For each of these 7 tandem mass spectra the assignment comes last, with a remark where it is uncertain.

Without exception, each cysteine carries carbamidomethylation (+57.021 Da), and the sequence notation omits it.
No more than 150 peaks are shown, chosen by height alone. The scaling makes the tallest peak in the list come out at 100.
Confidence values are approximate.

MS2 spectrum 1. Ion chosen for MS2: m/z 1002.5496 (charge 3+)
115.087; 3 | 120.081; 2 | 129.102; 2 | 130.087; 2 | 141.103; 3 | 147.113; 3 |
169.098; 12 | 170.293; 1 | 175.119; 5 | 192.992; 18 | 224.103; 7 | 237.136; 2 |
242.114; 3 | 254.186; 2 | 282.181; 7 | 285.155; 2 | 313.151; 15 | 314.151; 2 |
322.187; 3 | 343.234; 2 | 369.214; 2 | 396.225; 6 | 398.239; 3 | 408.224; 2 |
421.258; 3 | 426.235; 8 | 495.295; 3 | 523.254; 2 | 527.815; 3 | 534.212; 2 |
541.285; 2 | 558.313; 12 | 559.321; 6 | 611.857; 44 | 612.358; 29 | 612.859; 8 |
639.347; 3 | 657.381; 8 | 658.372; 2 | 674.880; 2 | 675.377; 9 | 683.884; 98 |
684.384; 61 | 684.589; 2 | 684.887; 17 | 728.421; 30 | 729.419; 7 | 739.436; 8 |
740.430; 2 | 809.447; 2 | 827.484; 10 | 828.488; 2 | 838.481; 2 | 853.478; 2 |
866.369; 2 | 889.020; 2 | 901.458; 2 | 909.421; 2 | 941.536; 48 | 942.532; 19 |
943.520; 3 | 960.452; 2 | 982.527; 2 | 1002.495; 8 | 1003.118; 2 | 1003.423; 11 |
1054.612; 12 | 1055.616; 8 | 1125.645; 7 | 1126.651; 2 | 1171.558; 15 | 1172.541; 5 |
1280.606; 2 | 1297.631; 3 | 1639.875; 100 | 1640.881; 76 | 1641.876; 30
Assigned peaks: 175.119 y1, 322.187 y2, 421.258 y3, 558.313 y4, 657.381 y5, 728.421 y6, 827.484 y7, 941.536 y8, 1054.612 y9, 527.815 y9++, 1125.645 y10, 611.857 y11++, 683.884 y13++, 541.285 y4-NH3, 674.880 y13-H2O++, 675.377 y13-NH3++, 838.481 y16-NH3++, 141.103 int(PA-CO), 169.098 int(PA), 224.103 int(GSP-H2O), 237.136 int(VH), 242.114 int(GSP), 282.181 int(PAI), 285.155 int(NVA), 313.151 int(GSPA), 369.214 int(SPAI), 396.225 int(PAIN), 398.239 int(AINV), 495.295 int(PAINV), 120.081 immonium F, 559.321 y4 13C, 612.358 y11++ 13C, 612.859 y11++ 13C2, 684.384 y13++ 13C, 684.887 y13++ 13C2, 729.419 y6 13C, 828.488 y7 13C, 942.532 y8 13C, 1055.616 y9 13C, 1126.651 y10 13C
Best match: [Acetyl]-SKCPLMVKVLDAVRGSPAINVAVHVFR
Conf.: probable, 90%
Protein match: Transthyretin (TTR, P02766)

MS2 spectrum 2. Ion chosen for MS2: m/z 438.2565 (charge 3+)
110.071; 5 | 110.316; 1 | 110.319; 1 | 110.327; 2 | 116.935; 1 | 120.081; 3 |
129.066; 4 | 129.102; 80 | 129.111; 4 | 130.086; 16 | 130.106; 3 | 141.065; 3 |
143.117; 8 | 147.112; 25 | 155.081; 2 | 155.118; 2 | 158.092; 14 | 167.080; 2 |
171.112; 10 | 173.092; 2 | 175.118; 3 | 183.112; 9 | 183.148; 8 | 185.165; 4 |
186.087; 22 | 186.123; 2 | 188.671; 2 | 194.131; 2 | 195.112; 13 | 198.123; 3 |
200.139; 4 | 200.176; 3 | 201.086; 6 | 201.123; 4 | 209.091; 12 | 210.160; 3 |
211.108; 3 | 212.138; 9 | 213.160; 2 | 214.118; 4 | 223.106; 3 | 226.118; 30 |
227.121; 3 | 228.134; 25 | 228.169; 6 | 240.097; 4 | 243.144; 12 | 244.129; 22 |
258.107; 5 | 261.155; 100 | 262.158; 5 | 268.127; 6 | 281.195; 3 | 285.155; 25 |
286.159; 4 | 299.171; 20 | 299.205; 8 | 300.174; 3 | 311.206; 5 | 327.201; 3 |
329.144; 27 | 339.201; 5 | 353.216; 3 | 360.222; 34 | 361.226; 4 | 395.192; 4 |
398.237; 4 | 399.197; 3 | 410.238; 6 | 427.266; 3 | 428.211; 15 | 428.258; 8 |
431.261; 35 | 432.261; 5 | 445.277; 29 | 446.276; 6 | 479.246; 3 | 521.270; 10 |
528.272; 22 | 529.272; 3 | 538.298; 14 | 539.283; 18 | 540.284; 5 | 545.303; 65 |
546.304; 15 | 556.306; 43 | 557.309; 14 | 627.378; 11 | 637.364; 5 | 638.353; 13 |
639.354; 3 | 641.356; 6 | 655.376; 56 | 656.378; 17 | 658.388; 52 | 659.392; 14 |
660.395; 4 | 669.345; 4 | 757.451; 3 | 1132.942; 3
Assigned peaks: 147.112 y1, 261.155 y2, 360.222 y3, 431.261 y4, 545.303 y5, 658.388 y6, 757.451 y7, 228.169 b2, 299.205 b3, 556.306 b5, 655.376 b6, 129.102 y1-H2O, 130.086 y1-NH3, 243.144 y2-H2O, 244.129 y2-NH3, 528.272 y5-NH3, 641.356 y6-NH3, 210.160 b2-H2O, 281.195 b3-H2O, 410.238 b4-H2O, 538.298 b5-H2O, 539.283 b5-NH3, 637.364 b6-H2O, 638.353 b6-NH3, 200.176 a2, 627.378 a6, 143.117 int(VA-CO), 158.092 int(NA-CO), 171.112 int(VA), 173.092 int(AE-CO), 185.165 int(VL-CO), 186.087 int(NA), 186.123 int(VN-CO), 200.139 int(QV-CO), 201.086 int(AE), 213.160 int(VL), 214.118 int(VN), 228.134 int(QV), 240.097 int(EQ-H2O), 258.107 int(EQ), 285.155 int(NAV), 299.171 int(LNA), 327.201 int(VLN), 329.144 int(AEQ), 398.237 int(VLNA), 399.197 int(NAVN), 428.211 int(VAEQ), 130.106 y1-H2O 13C, 262.158 y2 13C, 286.159 int(NAV) 13C, 300.174 int(LNA) 13C, 361.226 y3 13C, 432.261 y4 13C, 529.272 y5-NH3 13C, 540.284 b5-NH3 13C, 546.304 y5 13C, 557.309 b5 13C, 639.354 b6-NH3 13C, 656.378 b6 13C, 659.392 y6 13C, 660.395 y6 13C2
Best match: KVAEQVLNAVNK
Conf.: confident, 99%
Protein match: Retinoid-inducible serine carboxypeptidase (SCPEP1, Q9HB40)

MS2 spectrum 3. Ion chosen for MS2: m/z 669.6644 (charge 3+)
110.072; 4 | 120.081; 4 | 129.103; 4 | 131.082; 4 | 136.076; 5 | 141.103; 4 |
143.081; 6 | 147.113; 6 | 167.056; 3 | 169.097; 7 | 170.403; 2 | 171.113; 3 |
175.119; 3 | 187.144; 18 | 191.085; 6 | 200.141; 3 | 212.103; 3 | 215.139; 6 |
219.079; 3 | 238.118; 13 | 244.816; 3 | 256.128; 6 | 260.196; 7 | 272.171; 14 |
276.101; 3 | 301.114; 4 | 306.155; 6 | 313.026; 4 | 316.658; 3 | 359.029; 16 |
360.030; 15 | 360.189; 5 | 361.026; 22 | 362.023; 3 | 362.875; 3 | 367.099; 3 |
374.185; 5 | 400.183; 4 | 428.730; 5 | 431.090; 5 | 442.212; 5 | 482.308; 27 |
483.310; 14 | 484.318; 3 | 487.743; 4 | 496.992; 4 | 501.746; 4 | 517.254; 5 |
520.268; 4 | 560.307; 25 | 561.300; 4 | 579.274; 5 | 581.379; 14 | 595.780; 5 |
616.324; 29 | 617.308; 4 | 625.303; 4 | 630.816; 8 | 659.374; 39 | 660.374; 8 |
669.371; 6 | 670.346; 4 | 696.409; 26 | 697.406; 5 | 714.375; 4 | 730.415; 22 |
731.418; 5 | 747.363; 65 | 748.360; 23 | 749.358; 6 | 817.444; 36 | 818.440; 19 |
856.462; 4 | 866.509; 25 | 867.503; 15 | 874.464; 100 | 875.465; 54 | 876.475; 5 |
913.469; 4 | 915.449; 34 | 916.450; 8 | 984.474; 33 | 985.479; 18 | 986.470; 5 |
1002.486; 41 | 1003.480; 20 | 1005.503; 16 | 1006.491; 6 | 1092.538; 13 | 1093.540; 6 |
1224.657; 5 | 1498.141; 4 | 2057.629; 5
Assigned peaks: 147.113 y1, 260.196 y2, 560.307 y5, 659.374 y6, 730.415 y7, 817.444 y8, 874.464 y9, 1005.503 y10, 1092.538 y11, 630.816 y13++, 169.097 b2, 306.155 b3, 517.254 b5, 616.324 b6, 747.363 b7, 374.185 b7++, 915.449 b9, 1002.486 b10, 501.746 b10++, 595.780 b12++, 129.103 y1-H2O, 856.462 y9-H2O, 428.730 y9-H2O++, 984.474 b10-H2O, 141.103 a2, 171.113 int(AV), 191.085 int(SM-CO), 212.103 int(PN), 219.079 int(SM), 238.118 int(PAS-H2O), 256.128 int(PAS), 276.101 int(SMG), 301.114 int(NDA), 400.183 int(AVND), 442.212 int(PNVM), 110.072 immonium H, 660.374 y6 13C, 731.418 y7 13C, 748.360 b7 13C, 749.358 b7 13C2, 875.465 y9 13C, 876.475 y9 13C2, 916.450 b9 13C, 985.479 b10-H2O 13C, 1093.540 y11 13C
Best match: APHPNVMPASMGSAVNDALK
Conf.: confident, 99%
Protein match: Homeobox protein Meis2 (MEIS2, O14770)

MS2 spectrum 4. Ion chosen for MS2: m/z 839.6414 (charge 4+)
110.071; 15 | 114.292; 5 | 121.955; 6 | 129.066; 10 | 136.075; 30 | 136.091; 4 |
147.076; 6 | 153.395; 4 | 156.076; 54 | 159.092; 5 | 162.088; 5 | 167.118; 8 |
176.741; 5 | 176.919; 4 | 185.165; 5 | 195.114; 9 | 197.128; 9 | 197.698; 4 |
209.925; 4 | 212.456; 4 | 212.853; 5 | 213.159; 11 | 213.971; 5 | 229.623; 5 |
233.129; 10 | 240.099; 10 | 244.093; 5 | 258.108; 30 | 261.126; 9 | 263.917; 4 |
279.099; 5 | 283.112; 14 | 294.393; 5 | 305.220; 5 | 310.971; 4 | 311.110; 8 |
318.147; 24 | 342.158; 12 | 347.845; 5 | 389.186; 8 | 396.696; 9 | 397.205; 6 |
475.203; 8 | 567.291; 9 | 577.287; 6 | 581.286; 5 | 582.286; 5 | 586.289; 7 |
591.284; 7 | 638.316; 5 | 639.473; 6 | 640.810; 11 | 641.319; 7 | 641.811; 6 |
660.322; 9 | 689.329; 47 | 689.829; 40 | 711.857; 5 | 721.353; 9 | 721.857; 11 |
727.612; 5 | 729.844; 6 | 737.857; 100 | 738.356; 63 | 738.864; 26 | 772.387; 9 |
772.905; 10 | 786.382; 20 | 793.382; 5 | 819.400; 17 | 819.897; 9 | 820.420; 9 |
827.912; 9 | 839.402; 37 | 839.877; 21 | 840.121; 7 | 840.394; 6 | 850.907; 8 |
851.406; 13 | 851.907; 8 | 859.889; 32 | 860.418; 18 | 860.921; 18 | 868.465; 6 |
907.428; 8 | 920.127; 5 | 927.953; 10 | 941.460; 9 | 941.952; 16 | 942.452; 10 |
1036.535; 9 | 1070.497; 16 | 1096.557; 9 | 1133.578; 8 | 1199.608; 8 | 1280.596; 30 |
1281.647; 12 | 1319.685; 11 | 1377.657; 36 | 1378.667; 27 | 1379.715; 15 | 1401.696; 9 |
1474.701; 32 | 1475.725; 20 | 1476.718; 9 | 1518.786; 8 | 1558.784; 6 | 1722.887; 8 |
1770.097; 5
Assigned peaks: 156.076 y1, 342.158 y2, 721.353 y5, 396.696 y6++, 1280.596 y10, 640.810 y10++, 1377.657 y11, 689.329 y11++, 1474.701 y12, 737.857 y12++, 819.400 y13++, 258.108 b2, 729.844 b13++, 786.382 b14++, 859.889 b15++, 240.099 b2-H2O, 591.284 b10-H2O++, 850.907 b15-H2O++, 129.066 int(AG), 167.118 int(PP-CO), 195.114 int(PP), 233.129 int(LM[Oxidation]-CO), 261.126 int(LM[Oxidation]), 279.099 int(YD), 318.147 int(GLM[Oxidation]), 389.186 int(AGLM[Oxidation]), 586.289 int(PPLYD), 110.071 immonium H, 136.075 immonium Y, 159.092 immonium W, 689.829 y11++ 13C, 738.356 y12++ 13C, 738.864 y12++ 13C2, 819.897 y13++ 13C, 851.406 b15-H2O++ 13C, 851.907 b15-H2O++ 13C2, 1378.667 y11 13C
Best match: EQLSDHFKDVMAGLM[Oxidation]YPPPLYDAHELWH
Conf.: likely, 80%
Not ruled out: EQLSDHFKDVM[Oxidation]AGLMYPPPLYDAHELWH [unlikely, 10%]
Positional isomers that this scan does not fully resolve.
Protein match: Annexin A10 (ANXA10, Q9UJ72)

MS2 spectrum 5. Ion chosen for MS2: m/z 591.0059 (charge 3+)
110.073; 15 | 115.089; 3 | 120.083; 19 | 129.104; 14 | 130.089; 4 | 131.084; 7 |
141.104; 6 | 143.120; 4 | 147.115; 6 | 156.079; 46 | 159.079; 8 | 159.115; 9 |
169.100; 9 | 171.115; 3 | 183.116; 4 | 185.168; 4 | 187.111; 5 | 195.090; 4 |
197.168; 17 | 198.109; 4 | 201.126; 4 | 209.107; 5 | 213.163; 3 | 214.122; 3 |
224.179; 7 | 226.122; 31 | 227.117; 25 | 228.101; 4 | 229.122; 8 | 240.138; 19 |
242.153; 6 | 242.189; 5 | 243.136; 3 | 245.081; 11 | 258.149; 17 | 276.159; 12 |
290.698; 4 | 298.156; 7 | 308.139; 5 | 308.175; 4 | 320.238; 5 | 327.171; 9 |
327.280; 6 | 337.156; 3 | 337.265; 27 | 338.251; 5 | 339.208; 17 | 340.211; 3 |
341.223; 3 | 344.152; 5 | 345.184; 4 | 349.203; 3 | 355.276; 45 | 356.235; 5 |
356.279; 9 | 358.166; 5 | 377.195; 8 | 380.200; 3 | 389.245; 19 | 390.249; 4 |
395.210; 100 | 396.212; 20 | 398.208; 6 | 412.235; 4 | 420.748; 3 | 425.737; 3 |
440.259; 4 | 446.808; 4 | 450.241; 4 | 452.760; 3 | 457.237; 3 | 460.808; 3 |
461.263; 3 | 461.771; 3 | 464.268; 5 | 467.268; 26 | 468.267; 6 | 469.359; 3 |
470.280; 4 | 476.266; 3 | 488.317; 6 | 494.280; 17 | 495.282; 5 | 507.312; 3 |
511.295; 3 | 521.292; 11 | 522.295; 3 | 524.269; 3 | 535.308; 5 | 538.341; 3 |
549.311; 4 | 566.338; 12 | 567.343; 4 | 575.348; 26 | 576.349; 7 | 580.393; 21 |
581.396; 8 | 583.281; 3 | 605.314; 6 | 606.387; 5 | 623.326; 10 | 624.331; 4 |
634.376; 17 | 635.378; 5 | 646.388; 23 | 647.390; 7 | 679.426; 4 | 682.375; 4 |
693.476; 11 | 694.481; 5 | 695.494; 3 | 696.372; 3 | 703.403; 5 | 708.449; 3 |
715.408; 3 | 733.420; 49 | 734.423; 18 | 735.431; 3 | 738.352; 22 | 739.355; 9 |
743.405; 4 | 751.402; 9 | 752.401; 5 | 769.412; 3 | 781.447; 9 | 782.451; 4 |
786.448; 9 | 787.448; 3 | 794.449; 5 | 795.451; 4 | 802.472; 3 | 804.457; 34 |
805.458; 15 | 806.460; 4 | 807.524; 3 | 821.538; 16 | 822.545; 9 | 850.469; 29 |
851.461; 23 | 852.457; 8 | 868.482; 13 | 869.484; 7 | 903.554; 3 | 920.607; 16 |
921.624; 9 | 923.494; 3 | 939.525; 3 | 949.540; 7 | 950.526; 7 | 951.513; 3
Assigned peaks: 156.079 y1, 227.117 y2, 298.156 y3, 395.210 y4, 198.109 y4++, 494.280 y5, 623.326 y6, 738.352 y7, 242.189 b2, 355.276 b3, 580.393 b5, 290.698 b5++, 693.476 b6, 821.538 b7, 920.607 b8, 460.808 b8++, 209.107 y2-H2O, 605.314 y6-H2O, 224.179 b2-H2O, 337.265 b3-H2O, 338.251 b3-NH3, 327.280 a3, 240.138 int(PAA), 339.208 int(IPQ), 341.223 int(LQV), 344.152 int(DEV), 358.166 int(LDE), 457.237 int(VLDE), 467.268 int(PQLQ), 566.338 int(PQLQV), 679.426 int(PQLQVL), 110.073 immonium H, 340.211 int(IPQ) 13C, 356.279 b3 13C, 396.212 y4 13C, 468.267 int(PQLQ) 13C, 495.282 y5 13C, 567.343 int(PQLQV) 13C, 581.396 b5 13C, 624.331 y6 13C, 694.481 b6 13C, 739.355 y7 13C, 822.545 b7 13C
Best match: KLIPQLQVLDEVPAAH
Conf.: confident, 99%
Protein match: Leucine-rich repeat-containing protein 56 (LRRC56, Q8IYG6)

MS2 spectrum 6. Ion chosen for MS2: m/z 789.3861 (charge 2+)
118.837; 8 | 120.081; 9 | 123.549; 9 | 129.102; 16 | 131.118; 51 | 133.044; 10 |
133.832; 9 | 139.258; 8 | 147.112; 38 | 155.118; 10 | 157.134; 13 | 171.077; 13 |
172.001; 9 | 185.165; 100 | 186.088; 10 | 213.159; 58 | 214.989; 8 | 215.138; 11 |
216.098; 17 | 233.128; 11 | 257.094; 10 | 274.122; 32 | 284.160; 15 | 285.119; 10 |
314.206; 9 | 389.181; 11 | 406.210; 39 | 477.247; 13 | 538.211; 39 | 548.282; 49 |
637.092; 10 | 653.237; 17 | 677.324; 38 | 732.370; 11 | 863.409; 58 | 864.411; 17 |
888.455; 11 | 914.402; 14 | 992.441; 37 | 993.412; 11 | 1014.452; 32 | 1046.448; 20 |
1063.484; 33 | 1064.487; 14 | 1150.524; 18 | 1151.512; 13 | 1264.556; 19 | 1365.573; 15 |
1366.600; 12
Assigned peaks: 147.112 y1, 406.210 y3, 477.247 y4, 548.282 y5, 677.324 y6, 863.409 y7, 992.441 y8, 1063.484 y9, 1150.524 y10, 1264.556 y11, 213.159 b2, 314.206 b3, 129.102 y1-H2O, 389.181 y3-NH3, 1046.448 y9-NH3, 185.165 a2, 215.138 int(LT), 216.098 int(TN), 133.044 immonium C(cam), 864.411 y7 13C, 1064.487 y9 13C
Best match: VLTNSAEWEAACVK
Conf.: confident, 99%
Protein match: Probable aminopeptidase NPEPL1 (NPEPL1, Q8NDH3)

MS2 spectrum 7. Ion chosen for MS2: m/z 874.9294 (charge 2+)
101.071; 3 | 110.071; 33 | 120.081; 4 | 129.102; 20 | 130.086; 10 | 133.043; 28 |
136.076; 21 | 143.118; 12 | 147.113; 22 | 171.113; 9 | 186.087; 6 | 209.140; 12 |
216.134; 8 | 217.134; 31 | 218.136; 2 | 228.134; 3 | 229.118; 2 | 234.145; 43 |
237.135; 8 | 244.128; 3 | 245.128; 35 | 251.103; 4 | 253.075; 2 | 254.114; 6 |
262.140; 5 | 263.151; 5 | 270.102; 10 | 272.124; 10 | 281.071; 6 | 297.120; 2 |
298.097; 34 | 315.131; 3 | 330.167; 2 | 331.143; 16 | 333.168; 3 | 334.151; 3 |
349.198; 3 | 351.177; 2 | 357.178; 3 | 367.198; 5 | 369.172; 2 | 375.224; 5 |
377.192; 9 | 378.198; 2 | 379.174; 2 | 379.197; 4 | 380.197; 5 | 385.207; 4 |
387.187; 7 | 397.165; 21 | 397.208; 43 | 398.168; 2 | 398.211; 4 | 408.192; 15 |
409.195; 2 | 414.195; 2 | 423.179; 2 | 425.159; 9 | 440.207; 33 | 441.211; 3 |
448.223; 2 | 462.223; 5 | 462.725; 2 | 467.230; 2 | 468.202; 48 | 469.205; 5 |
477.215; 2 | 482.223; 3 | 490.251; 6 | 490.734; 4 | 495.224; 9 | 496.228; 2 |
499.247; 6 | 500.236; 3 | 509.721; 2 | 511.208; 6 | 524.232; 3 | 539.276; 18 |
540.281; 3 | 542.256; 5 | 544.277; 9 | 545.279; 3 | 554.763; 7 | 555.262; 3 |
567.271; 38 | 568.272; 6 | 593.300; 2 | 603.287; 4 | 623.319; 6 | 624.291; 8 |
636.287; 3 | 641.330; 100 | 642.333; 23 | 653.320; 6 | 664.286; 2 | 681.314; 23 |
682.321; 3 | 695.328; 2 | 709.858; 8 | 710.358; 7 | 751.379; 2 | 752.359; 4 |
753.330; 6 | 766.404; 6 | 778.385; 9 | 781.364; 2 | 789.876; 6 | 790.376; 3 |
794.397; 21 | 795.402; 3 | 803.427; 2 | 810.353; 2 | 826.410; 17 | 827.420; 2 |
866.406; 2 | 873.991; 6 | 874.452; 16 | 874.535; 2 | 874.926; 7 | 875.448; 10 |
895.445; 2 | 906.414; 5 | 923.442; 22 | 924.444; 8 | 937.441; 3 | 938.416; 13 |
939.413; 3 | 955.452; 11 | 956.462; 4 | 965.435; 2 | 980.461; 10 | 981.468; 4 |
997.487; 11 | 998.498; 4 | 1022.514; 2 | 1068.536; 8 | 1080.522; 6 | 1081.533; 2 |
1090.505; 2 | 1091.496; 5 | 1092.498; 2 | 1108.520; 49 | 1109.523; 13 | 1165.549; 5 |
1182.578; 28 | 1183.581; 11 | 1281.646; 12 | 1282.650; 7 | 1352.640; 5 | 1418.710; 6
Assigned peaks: 147.113 y1, 234.145 y2, 397.208 y3, 544.277 y4, 641.330 y5, 826.410 y7, 955.452 y8, 1068.536 y9, 1182.578 y10, 1281.646 y11, 1418.710 y12, 709.858 y12++, 789.876 y13++, 171.113 b2, 331.143 b3, 468.202 b4, 567.271 b5, 681.314 b6, 794.397 b7, 923.442 b8, 462.223 b8++, 980.461 b9, 490.734 b9++, 1108.520 b10, 554.763 b10++, 603.287 b11++, 1352.640 b12, 129.102 y1-H2O, 130.086 y1-NH3, 216.134 y2-H2O, 379.197 y3-H2O, 623.319 y5-H2O, 751.379 y6-H2O, 752.359 y6-NH3, 937.441 y8-H2O, 1165.549 y10-NH3, 781.364 y13-NH3++, 664.286 b6-NH3, 906.414 b8-NH3, 482.223 b9-NH3++, 1090.505 b10-H2O, 1091.496 b10-NH3, 143.118 a2, 440.207 a4, 539.276 a5, 653.320 a6, 766.404 a7, 895.445 a8, 1080.522 a10, 866.406 precursor-NH3++, 874.926 precursor++, 186.087 int(GQ), 209.140 int(HV-CO), 217.134 int(PF-CO), 228.134 int(NL), 237.135 int(HV), 245.128 int(PF), 251.103 int(YS), 270.102 int(CH-CO), 297.120 int(EGQ-H2O), 298.097 int(CH), 315.131 int(EGQ), 351.177 int(HVN), 357.178 int(NLE), 397.165 int(VCH), 398.168 int(FYS), 408.192 int(PFY), 414.195 int(NLEG), 495.224 int(PFYS), 511.208 int(CHVN), 101.071 immonium Q, 110.071 immonium H, 120.081 immonium F, 133.043 immonium C(cam), 136.076 immonium Y, 218.136 int(PF-CO) 13C, 398.211 y3 13C, 409.195 int(PFY) 13C, 441.211 a4 13C, 462.725 b8++ 13C, 469.205 b4 13C, 496.228 int(PFYS) 13C, 540.281 a5 13C, 545.279 y4 13C, 555.262 b10++ 13C, 568.272 b5 13C, 642.333 y5 13C, 682.321 b6 13C, 710.358 y12++ 13C, 790.376 y13++ 13C, 795.402 b7 13C, 827.420 y7 13C, 924.444 b8 13C, 956.462 y8 13C, 981.468 b9 13C, 1081.533 a10 13C, 1092.498 b10-NH3 13C, 1109.523 b10 13C, 1183.581 y10 13C, 1282.650 y11 13C
Best match: AVCHVNLEGQPFYSK
Conf.: confident, 99%
Protein match: LIM domain-binding protein 3 (LDB3, O75112)

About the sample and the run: The sample derives from Homo sapiens. The peptide ions were fragmented by HCD.